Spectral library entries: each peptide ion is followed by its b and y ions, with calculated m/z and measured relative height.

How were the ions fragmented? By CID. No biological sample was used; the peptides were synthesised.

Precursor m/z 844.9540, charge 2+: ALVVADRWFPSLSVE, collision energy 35
• 247.129:8 (y2)
• 284.197:4 (b3)
• 334.161:44 (y3)
• 383.265:3 (b4)
• 447.245:14 (y4)
• 454.302:6 (b5)
• 456.259:6 (b8(2+))
• 529.793:7 (b9(2+))
• 534.277:6 (y5)
• 569.329:4 (b6)
• 578.319:5 (b10(2+))
• 618.306:1 (y10(2+))
• 621.835:9 (b11(2+))
• 631.330:691 (y6)
• 653.825:1 (y11(2+))
• 678.377:59 (b12(2+))
• 721.893:73 (b13(2+))
• 725.430:25 (b7)
• 752.893:7 (y13(2+))
• 771.427:30 (b14(2+))
• 778.398:105 (y7)
• 809.435:5 (y14(2+))
• 911.510:114 (b8)
• 964.477:18 (y8)
• 1058.578:999 (b9)
• 1120.579:6 (y9)
• 1155.631:17 (b10)
• 1235.605:12 (y10)
• 1242.663:24 (b11)
• 1306.643:13 (y11)
• 1355.747:209 (b12)
• 1405.711:5 (y12)
• 1442.779:47 (b13)
• 1504.779:1 (y13)
• 1541.848:1 (b14)

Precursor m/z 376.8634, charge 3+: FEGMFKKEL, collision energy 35
• 132.102:16 (y1)
• 195.123:2 (y3(2+))
• 259.171:3 (y4(2+))
• 261.145:20 (y2)
• 277.118:123 (b2)
• 332.705:39 (y5(2+))
• 334.140:17 (b3)
• 389.239:17 (y3)
• 398.225:7 (y6(2+))
• 426.736:999 (y7(2+))
• 434.723:26 (b7(2+))
• 465.180:9 (b4)
• 491.257:431 (y8(2+))
• 499.244:43 (b8(2+))
• 517.334:12 (y4)
• 612.249:2 (b5)
• 664.403:17 (y5)
• 740.344:5 (b6)
• 795.443:1 (y6)
• 852.465:1 (y7)
• 868.439:1 (b7)

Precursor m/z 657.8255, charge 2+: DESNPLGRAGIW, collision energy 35
• 205.097:239 (y1)
• 245.077:156 (b2)
• 318.181:94 (y2)
• 330.185:1 (y6(2+))
• 332.109:39 (b3)
• 375.203:51 (y3)
• 435.209:134 (b8(2+))
• 435.253:134 (y8(2+))
• 446.152:255 (b4)
• 446.240:255 (y4)
• 492.275:64 (y9(2+))
• 499.239:83 (b10(2+))
• 535.791:208 (y10(2+))
• 543.205:33 (b5)
• 555.781:785 (b11(2+))
• 600.312:53 (y11(2+))
• 602.341:136 (y5)
• 659.362:1 (y6)
• 713.310:86 (b7)
• 772.446:49 (y7)
• 869.411:999 (b8)
• 869.499:999 (y8)
• 940.448:197 (b9)
• 983.542:76 (y9)
• 997.470:198 (b10)
• 1070.574:45 (y10)
• 1110.554:905 (b11)

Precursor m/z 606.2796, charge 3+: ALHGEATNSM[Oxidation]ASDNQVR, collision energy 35
• 175.119:60 (y1)
• 185.128:2 (b2)
• 258.648:6 (y4(2+))
• 274.187:168 (y2)
• 290.148:1 (b6(2+))
• 316.162:3 (y5(2+))
• 322.187:35 (b3)
• 340.672:2 (b7(2+))
• 359.678:50 (y6(2+))
• 379.209:5 (b4)
• 395.196:137 (y7(2+))
• 397.693:40 (b8(2+))
• 402.246:87 (y3)
• 441.209:123 (b9(2+))
• 468.714:209 (y8(2+))
• 508.251:35 (b5)
• 512.230:310 (y9(2+))
• 514.727:495 (b10(2+))
• 516.289:264 (y4)
• 550.245:711 (b11(2+))
• 569.251:88 (y10(2+))
• 579.289:365 (b6)
• 593.761:149 (b12(2+))
• 619.775:44 (y11(2+))
• 631.316:439 (y5)
• 651.275:217 (b13(2+))
• 655.294:32 (y12(2+))
• 680.336:77 (b7)
• 708.296:103 (b14(2+))
• 718.348:999 (y6)
• 748.326:28 (y14(2+))
• 772.326:411 (b15(2+))
• 789.385:821 (y7)
• 794.379:271 (b8)
• 816.855:5 (y15(2+))
• 821.860:632 (b16(2+))
• 881.411:135 (b9)
• 936.420:99 (y8)
• 1023.452:22 (y9)
• 1028.447:75 (b10)
• 1099.484:29 (b11)
• 1137.495:1 (y10)
• 1186.516:2 (b12)
• 1301.543:1 (b13)
• 1415.586:1 (b14)

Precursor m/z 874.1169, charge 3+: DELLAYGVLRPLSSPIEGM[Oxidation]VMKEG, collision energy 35
• 245.077:24 (b2)
• 282.147:118 (y5(2+))
• 333.177:109 (y3)
• 358.161:193 (b3)
• 384.175:59 (y7(2+))
• 464.217:72 (y4)
• 471.245:122 (b4)
• 505.238:49 (y9(2+))
• 542.282:198 (b5)
• 563.286:38 (y5)
• 565.814:398 (b10(2+))
• 597.281:118 (y11(2+))
• 614.340:81 (b11(2+))
• 670.882:126 (b12(2+))
• 697.339:219 (y13(2+))
• 705.345:216 (b6)
• 710.321:276 (y6)
• 714.398:207 (b13(2+))
• 745.865:524 (y14(2+))
• 762.367:205 (b7)
• 767.343:242 (y7)
• 806.441:159 (b15(2+))
• 823.916:694 (y15(2+))
• 861.435:185 (b8)
• 880.458:43 (y16(2+))
• 896.385:135 (y8)
• 927.504:110 (b17(2+))
• 929.992:269 (y17(2+))
• 958.503:999 (y18(2+))
• 974.519:328 (b9)
• 1009.469:83 (y9)
• 1029.532:80 (b19(2+))
• 1040.034:929 (y19(2+))
• 1075.553:984 (y20(2+))
• 1106.522:162 (y10)
• 1130.620:534 (b10)
• 1144.587:497 (b21(2+))
• 1188.637:164 (y22(2+))
• 1193.554:95 (y11)
• 1208.634:270 (b22(2+))
• 1227.673:28 (b11)
• 1280.586:33 (y12)
• 1340.757:50 (b12)
• 1393.670:24 (y13)
• 1427.789:26 (b13)
• 1490.723:340 (y14)
• 1514.821:40 (b14)